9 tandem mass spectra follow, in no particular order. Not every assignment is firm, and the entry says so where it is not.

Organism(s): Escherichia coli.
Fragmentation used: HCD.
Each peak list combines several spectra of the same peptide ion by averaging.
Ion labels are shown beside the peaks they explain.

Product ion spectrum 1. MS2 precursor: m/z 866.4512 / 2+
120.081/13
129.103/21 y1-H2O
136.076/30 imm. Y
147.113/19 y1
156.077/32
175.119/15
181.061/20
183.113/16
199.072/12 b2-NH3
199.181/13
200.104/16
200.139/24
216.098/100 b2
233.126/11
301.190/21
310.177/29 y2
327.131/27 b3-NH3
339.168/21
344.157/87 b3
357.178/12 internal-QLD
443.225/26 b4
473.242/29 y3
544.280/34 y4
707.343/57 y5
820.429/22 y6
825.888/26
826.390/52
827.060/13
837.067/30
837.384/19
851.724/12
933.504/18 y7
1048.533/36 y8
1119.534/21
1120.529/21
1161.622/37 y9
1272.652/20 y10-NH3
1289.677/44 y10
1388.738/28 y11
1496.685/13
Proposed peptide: SQQVQLDLIYAYYK
Estimated confidence: 99%
Mods: none

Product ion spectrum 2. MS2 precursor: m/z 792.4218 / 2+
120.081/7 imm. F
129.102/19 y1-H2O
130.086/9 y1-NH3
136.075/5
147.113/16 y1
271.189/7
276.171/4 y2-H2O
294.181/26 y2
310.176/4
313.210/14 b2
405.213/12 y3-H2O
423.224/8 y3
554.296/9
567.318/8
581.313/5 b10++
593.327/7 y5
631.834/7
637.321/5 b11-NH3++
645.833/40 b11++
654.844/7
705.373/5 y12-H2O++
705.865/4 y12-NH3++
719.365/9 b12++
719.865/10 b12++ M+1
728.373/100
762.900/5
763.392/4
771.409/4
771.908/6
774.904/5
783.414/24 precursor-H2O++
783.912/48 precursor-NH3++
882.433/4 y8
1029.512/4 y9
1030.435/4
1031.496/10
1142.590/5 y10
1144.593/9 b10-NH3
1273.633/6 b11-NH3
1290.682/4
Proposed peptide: RREIFTGMGIEFK
Estimated confidence: 99%
Mods: none

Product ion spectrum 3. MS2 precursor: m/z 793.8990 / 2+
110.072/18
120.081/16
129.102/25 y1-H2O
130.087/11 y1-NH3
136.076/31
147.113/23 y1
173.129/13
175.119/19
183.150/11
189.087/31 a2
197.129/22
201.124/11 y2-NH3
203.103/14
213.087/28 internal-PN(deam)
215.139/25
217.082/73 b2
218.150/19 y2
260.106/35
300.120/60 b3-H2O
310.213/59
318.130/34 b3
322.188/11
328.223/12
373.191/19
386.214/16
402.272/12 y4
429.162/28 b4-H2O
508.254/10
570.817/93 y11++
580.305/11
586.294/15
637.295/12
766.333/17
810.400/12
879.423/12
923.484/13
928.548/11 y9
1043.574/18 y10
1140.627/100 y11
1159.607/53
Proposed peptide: SETEPN(deam)GENLLALAK
Estimated confidence: 98%
Mods: deamidation on N6

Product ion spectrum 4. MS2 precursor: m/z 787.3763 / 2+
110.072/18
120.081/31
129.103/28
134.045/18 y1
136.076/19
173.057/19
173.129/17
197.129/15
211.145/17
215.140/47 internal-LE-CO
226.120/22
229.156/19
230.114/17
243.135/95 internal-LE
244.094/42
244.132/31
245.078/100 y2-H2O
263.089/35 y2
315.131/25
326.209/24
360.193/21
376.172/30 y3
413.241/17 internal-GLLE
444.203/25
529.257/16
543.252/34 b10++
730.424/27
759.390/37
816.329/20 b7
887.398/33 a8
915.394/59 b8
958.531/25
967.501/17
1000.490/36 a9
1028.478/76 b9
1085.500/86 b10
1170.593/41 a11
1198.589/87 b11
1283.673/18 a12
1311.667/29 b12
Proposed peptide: SDDNRNNVIGLLED
Estimated confidence: 99%
Mods: none

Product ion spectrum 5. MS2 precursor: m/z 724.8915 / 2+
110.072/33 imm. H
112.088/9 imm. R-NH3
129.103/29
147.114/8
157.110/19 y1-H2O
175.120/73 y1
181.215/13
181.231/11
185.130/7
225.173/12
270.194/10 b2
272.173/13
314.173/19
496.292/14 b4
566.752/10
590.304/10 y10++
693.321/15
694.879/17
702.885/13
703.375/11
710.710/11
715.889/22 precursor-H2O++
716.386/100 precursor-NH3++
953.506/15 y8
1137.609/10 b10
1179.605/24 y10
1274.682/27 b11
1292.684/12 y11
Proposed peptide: RLPEGSTLPWHR
Estimated confidence: 90%
Mods: none

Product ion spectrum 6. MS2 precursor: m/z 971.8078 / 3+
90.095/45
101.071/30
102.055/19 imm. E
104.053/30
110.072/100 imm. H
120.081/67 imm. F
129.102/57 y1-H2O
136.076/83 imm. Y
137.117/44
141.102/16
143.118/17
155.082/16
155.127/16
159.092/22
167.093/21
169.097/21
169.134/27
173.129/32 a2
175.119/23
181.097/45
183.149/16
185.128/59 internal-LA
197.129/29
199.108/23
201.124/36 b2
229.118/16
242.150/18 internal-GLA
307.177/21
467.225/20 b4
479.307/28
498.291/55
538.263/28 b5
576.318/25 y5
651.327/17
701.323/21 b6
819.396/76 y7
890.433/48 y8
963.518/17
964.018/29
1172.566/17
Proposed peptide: SLEHAYSKDGGLAVLYGN(deam)FAENGC(cam)IVK
Estimated confidence: 85%
Mods: deamidation on N18 and carbamidomethylation on C24

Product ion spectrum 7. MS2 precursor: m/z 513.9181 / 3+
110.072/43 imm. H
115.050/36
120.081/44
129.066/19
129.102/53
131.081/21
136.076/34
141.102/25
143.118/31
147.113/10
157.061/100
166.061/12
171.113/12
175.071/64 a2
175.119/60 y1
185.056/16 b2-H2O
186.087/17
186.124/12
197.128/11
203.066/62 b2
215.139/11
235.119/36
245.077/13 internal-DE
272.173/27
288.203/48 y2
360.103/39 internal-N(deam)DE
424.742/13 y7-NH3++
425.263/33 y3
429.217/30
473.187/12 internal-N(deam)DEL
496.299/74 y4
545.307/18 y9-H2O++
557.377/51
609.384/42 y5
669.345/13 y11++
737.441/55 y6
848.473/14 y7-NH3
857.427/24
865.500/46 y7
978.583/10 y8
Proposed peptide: SDN(deam)DELQQIAHLR
Estimated confidence: 99%
Mods: deamidation on N3

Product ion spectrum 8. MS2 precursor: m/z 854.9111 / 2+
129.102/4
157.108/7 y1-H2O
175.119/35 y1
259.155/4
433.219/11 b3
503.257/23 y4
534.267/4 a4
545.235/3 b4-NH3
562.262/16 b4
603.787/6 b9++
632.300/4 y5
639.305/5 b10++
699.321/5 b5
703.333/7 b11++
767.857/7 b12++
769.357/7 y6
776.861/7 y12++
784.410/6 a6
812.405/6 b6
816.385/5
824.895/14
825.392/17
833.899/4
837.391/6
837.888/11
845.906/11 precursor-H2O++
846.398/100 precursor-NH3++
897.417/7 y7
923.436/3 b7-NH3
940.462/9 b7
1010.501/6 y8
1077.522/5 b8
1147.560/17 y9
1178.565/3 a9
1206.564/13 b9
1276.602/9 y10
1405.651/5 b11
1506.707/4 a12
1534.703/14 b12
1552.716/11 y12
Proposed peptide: RFEEHLQHEAQER
Estimated confidence: 99%
Mods: none

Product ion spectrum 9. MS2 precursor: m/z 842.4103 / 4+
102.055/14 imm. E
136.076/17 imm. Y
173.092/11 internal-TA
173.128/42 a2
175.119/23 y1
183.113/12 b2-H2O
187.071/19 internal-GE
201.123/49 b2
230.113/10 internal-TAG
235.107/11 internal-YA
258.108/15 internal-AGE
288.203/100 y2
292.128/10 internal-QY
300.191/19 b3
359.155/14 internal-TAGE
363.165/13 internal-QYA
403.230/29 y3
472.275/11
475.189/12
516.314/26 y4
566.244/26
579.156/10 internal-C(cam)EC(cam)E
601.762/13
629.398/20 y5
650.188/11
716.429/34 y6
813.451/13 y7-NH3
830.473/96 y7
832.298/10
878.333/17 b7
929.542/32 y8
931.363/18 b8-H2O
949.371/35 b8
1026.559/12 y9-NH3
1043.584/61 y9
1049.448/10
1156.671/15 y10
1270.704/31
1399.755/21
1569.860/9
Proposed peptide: SLVC(cam)EC(cam)EAVTAGEVQYAVEN(deam)LNVNSLLDLR
Estimated confidence: 75%
Not ruled out: SLVC(cam)EC(cam)EAVTAGEVQ(deam)YAVENLNVNSLLDLR (prob. 15%)
The fragments leave the site open.